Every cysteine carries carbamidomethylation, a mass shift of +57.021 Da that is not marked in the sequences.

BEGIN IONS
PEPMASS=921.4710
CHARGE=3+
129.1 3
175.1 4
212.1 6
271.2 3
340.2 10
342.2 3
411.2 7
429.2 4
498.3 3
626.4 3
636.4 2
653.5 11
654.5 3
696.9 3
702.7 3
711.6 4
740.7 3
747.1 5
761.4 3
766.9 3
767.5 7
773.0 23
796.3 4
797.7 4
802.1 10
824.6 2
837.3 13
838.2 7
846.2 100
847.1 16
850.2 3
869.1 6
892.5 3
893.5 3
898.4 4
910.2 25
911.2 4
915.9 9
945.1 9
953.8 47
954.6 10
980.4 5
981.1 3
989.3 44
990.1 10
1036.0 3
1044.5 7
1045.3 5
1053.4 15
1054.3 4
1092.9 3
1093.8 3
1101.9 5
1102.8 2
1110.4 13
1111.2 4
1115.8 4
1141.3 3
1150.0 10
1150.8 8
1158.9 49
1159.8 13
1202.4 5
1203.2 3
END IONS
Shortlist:
#1 ASGGSSPNQASKPTASLSSHTRPPVQGR (prob. 0.90)
Modified residues: none | Molecular formula: C113H188N40O41 | Precursor mass error: +2.0 ppm | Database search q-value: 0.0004 | Protein's organism: Rattus norvegicus
Assignments: 175.1 [y(1)] | 653.5 [y(6)] | 654.5 [y(6)+i] | 711.6 [y(13)²⁺] | 747.1 [y(14)²⁺] | 773.0 [y(22)³⁺] | 802.1 [y(23)³⁺ or b(25)³⁺] | 837.3 [y(16)-H2O²⁺ or y(16)-NH3²⁺] | 846.2 [y(16)²⁺] | 893.5 [y(8)-NH3] | 910.2 [y(17)²⁺] | 915.9 [precursor-H2O³⁺] | 953.8 [y(18)²⁺] | 989.3 [y(19)²⁺] | 1053.4 [y(20)²⁺] | 1110.4 [y(21)²⁺] | 1150.0 [y(22)-H2O²⁺ or y(22)-NH3²⁺] | 1158.9 [y(22)²⁺]

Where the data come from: The sample was taken from Rattus norvegicus. Sample details: material: cortical neuron lysate; time: 7 days in vitro; extract: GST-14-3-3 epsilon pull-down. enzyme=trypsin. Mass spectrometer: Orbitrap Fusion. MS2 resolution: low (0.5 m/z tolerance).